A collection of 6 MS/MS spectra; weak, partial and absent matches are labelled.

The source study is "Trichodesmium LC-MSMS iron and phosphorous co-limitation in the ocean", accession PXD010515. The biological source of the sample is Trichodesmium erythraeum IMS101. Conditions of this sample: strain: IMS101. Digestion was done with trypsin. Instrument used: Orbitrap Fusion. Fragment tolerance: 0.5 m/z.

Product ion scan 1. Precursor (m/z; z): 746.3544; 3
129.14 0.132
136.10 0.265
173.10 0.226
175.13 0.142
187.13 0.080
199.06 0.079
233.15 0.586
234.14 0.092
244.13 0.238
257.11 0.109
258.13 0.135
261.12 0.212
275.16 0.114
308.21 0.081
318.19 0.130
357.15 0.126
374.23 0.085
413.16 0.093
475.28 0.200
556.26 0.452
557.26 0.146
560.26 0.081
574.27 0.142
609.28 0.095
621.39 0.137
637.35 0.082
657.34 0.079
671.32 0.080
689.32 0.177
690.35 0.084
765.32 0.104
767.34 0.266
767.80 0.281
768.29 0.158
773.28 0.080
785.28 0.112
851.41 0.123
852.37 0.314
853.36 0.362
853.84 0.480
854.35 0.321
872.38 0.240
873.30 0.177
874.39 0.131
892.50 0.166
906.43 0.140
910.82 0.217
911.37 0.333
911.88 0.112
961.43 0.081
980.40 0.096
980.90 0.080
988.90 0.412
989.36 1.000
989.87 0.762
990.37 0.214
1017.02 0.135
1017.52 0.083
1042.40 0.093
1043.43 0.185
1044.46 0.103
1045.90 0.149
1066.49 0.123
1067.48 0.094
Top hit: FLGVDGDLGEGLGLSNDFAYR + a sodium ion in place of a proton (+21.982 Da) (site open)
Certainty: probable
Precursor neutral mass: 2236.041 Da
Labelled peaks:
Imm-Y	136.10
y(1)	175.13
a(2)	233.15
b(2)	261.12
b(3)	318.19
y(4)	556.26
y(4) isotope	557.26
y(5)	671.32
y(14) 2+	767.80
y(6)	785.28
y(16) 2+	853.84
y(7)	872.38
y(17) 2+	911.37
y(19) 2+	989.36
y(9)	1042.40
y(20) 2+	1045.90

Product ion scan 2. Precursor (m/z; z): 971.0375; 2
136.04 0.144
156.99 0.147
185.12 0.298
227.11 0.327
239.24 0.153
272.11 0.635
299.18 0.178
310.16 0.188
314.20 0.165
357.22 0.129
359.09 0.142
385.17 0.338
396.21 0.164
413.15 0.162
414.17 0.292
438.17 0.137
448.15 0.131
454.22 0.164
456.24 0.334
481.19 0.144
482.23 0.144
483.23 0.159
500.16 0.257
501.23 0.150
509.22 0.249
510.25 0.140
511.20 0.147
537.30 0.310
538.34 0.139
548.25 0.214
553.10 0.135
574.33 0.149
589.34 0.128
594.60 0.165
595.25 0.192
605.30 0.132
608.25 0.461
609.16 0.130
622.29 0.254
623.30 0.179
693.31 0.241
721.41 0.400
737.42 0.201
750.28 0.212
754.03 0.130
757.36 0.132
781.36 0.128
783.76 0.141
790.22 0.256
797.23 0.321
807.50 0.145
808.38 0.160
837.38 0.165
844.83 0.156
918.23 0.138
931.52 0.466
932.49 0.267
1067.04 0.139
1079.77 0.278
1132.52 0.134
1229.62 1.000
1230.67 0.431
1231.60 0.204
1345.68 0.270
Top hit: LVNGVLDPSN[+0.9840]PILANIYK
Certainty: possible
Not ruled out: LVN[+0.9840]GVLDPSNPILANIYK [unlikely]
These differ only in where the modification sits.
Precursor neutral mass: 1940.060 Da
Labelled peaks under the best match:
Imm-Y	136.04
a(2)	185.12
a(3)	299.18
y(2) or b(3)-NH3	310.16
b(5)	483.23
y(4)	537.30
y(4) isotope	538.34
y(5)	608.25
y(5) isotope	609.16
b(7)-H2O	693.31
y(6)	721.41
b(8)	808.38
y(8)	931.52
y(8) isotope	932.49
y(11)	1230.67
y(11) isotope	1231.60
y(12)	1345.68

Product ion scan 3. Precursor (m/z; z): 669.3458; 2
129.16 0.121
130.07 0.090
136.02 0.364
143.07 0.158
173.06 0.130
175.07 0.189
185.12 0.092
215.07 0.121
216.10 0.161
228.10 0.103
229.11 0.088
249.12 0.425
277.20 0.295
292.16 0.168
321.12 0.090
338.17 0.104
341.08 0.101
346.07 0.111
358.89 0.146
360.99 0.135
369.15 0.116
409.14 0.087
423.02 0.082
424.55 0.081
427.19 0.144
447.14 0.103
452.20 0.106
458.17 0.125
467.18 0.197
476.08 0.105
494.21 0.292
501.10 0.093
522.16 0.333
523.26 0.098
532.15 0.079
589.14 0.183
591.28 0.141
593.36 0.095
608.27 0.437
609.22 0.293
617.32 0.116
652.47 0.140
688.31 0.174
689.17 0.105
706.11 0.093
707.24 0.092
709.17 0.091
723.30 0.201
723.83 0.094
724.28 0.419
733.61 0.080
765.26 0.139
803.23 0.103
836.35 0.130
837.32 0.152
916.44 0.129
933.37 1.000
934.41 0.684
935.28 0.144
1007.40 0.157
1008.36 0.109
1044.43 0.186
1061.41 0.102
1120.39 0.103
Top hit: IYQPINN[+0.9840]GVYR
Certainty: possible
Not ruled out: IYQPIN[+0.9840]NGVYR [possible]
These differ only in where the modification sits.
Precursor neutral mass: 1336.677 Da
Labelled peaks under the best match:
Imm-Y	136.02
y(1)	175.07
a(2)	249.12
b(2)	277.20
y(2)-NH3	321.12
y(2)	338.17
y(8) 2+	467.18
y(4)	494.21
y(5)	609.22
y(6)	723.30
y(7)	836.35
y(8)-NH3	916.44
y(8)	933.37
y(8) isotope	934.41
y(9)-NH3	1044.43
y(9)	1061.41

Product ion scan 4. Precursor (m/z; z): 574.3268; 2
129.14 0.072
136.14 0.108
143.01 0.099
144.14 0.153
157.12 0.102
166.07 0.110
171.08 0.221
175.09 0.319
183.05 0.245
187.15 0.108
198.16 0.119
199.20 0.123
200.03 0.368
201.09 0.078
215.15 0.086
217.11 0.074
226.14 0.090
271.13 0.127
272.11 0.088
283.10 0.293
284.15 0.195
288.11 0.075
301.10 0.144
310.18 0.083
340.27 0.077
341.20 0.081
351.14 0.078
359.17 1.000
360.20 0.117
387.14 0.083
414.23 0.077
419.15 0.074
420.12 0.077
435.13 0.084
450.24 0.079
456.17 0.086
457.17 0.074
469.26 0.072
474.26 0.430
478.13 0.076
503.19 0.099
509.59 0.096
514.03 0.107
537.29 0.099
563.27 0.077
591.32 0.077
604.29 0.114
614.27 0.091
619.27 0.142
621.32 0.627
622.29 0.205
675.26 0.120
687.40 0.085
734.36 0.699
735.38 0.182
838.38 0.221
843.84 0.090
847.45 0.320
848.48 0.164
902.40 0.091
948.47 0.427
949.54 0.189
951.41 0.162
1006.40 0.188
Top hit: AQTLLFN[+0.9840]ALR
Certainty: confident
Molecular formula: C52H86N14O15 | Precursor neutral mass: 1146.639 Da
Labelled peaks:
y(1)-H2O	157.12
y(1)	175.09
b(2)-NH3	183.05
b(2)	200.03
y(2)-NH3	271.13
b(3)-H2O	283.10
y(2)	288.11
b(3)	301.10
y(3)-H2O	341.20
y(3)	359.17
y(3) isotope	360.20
b(4)	414.23
y(4)-H2O	456.17
y(4)	474.26
y(5)-NH3	604.29
y(5)	621.32
y(5) isotope	622.29
y(6)	734.36
y(6) isotope	735.38
y(7)	847.45
y(7) isotope	848.48
y(8)	948.47
y(8) isotope	949.54

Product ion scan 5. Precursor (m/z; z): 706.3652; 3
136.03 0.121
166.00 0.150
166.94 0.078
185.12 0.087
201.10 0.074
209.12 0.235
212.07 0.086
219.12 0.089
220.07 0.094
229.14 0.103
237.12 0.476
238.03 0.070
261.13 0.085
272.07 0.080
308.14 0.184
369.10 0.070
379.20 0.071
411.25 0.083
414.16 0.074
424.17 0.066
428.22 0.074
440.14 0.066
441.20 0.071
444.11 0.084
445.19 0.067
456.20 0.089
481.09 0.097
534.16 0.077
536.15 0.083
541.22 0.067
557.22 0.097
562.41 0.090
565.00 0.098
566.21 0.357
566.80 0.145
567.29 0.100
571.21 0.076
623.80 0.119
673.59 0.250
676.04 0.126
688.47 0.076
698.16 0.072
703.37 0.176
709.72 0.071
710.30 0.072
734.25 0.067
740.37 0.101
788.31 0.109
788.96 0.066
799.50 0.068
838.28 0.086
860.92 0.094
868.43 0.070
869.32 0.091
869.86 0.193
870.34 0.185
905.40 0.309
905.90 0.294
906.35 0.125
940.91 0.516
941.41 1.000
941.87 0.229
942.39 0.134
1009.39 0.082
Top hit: VHAAYSLEDFVQSLERPR
Certainty: confident
Molecular formula: C94H145N27O29 | Precursor neutral mass: 2116.074 Da
Labelled peaks:
Imm-Y	136.03
a(2)	209.12
b(2)-H2O	219.12
b(2)	237.12
y(2)	272.07
b(3)	308.14
b(4)	379.20
y(3)-NH3	411.25
y(3)	428.22
y(4)	557.22
y(9) 2+	566.21
y(10) 2+	623.80
y(17) 3+	673.59
y(11) 2+	688.47
y(6)-NH3	740.37
y(13) 2+	788.31
y(7)-NH3	868.43
y(14) 2+	869.86
y(15) 2+	905.40
y(16) 2+	941.41
y(17) 2+	1009.39

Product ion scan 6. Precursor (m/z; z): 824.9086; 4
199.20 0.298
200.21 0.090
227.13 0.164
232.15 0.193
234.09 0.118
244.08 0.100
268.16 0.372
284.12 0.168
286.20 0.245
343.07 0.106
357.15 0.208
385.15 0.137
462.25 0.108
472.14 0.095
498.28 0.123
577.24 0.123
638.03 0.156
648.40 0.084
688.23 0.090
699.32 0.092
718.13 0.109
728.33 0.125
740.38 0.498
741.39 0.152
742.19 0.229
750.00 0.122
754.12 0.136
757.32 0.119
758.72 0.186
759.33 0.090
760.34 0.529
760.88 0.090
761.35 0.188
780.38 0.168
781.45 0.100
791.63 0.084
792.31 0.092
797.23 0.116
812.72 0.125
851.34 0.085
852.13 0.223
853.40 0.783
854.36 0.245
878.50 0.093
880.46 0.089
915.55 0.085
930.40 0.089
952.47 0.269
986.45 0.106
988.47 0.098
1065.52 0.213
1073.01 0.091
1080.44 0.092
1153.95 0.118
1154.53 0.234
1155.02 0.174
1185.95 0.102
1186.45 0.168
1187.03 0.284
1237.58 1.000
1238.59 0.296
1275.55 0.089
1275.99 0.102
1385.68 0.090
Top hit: LLGIDAVNEPMPVRPTAHYSM[+15.9949]GGIPTNTDGR at M+1
Certainty: unlikely
Not ruled out: LLGIDAVN[+0.9840]EPMPVRPTAHYSM[+15.9949]GGIPTNTDGR [unlikely]; LLGIDAVNEPMPVRPTAHYSM[+15.9949]GGIPTN[+0.9840]TDGR [unlikely]
Precursor neutral mass: 3295.605 Da (M+1 peak)
Labelled peaks under the best match:
a(2) or b(4) 2+	199.20
b(2)	227.13
y(2)	232.15
b(3)	284.12
y(7)	760.34
y(15) 2+	797.23
y(9)	930.40
b(21) 2+	1155.02
y(22) 2+	1186.45